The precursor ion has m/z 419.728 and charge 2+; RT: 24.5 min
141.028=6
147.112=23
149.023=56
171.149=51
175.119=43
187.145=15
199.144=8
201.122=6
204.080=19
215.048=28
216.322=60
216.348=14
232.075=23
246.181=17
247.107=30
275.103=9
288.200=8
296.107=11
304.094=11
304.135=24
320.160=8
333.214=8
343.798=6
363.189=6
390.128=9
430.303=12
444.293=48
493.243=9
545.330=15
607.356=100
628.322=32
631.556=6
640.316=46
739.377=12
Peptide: VVFC[Carbamidomethyl]SVK 99%
Modifications: carbamidomethylation on C4
Theoretical neutral mass: 837.4419 Da
Backbone bonds with an ion: 6 of 6
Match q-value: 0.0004
Source protein: SUMO-activating enzyme subunit 1 (SAE1, A2VE14)
Position in protein: 211-217
Taxon: Bos taurus
Observed mass: 837.441 Da
Stretches of unproven order: none
Fragment assignments:
141.028=6 n/a
147.112=23 y1
149.023=56 n/a
171.149=51 a2
175.119=43 n/a
187.145=15 n/a
199.144=8 b2
201.122=6 n/a
204.080=19 n/a
215.048=28 n/a
216.322=60 n/a
216.348=14 n/a
232.075=23 n/a
246.181=17 y2
247.107=30 n/a
275.103=9 n/a
288.200=8 n/a
296.107=11 n/a
304.094=11 n/a
304.135=24 n/a
320.160=8 n/a
333.214=8 y3
343.798=6 n/a
363.189=6 n/a
390.128=9 n/a
430.303=12 n/a
444.293=48 n/a
493.243=9 y4
545.330=15 n/a
607.356=100 n/a
628.322=32 n/a
631.556=6 n/a
640.316=46 y5
739.377=12 y6

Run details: The sample under study is from Bos taurus. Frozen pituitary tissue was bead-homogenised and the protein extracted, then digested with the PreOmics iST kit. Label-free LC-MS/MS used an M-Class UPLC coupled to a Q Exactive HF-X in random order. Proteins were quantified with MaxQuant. Recorded for this sample: material: anterior pituitary; treatment: high plane of nutrition; time: 21 weeks of age. Proteins were subjected to digestion with trypsin. The experiment used HCD for fragmentation.